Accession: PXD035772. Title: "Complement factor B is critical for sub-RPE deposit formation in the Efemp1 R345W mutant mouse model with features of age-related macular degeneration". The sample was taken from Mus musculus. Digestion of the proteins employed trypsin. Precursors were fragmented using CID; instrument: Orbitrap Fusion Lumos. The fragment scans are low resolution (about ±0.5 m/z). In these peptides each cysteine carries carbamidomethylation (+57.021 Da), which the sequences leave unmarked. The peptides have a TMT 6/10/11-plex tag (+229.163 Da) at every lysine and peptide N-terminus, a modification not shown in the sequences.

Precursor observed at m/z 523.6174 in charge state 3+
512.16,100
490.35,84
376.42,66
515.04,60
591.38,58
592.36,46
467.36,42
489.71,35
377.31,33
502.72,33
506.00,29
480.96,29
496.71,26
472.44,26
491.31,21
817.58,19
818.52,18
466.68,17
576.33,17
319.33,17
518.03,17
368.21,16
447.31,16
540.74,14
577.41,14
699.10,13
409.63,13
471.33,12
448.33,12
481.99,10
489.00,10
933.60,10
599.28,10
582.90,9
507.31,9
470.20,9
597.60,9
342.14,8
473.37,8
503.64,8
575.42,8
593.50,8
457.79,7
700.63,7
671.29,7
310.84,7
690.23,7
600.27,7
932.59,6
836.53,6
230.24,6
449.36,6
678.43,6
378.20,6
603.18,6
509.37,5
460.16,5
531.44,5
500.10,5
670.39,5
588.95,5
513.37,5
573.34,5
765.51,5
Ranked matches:
* FITPEDM[+15.9949]NK (near certain)
Modifications: oxidation on M7 | Chemical formula: C64[13C]8H115N13[15N]2O21S | Monoisotopic mass: 1567.8322 Da | Explained intensity: 37% | Bond coverage: 4 of 8 | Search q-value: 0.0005 | Taxon: Mus musculus
Labelled peaks: 319.33 is y3++ | 376.42 is y1 | 409.63 is b5++ | 457.79 is b6-H2O++ | 466.68 is b6++ | 472.44 is b2-H2O or y2-H2O | 480.96 is y6-H2O++ | 489.71 is y6++ | 490.35 is y2 or b2 | 518.03 is prec-H2O+++ | 540.74 is y7++ or b7++ | 573.34 is b3-H2O | 591.38 is b3 | 597.60 is b8++ | 817.58 is b5 | 932.59 is b6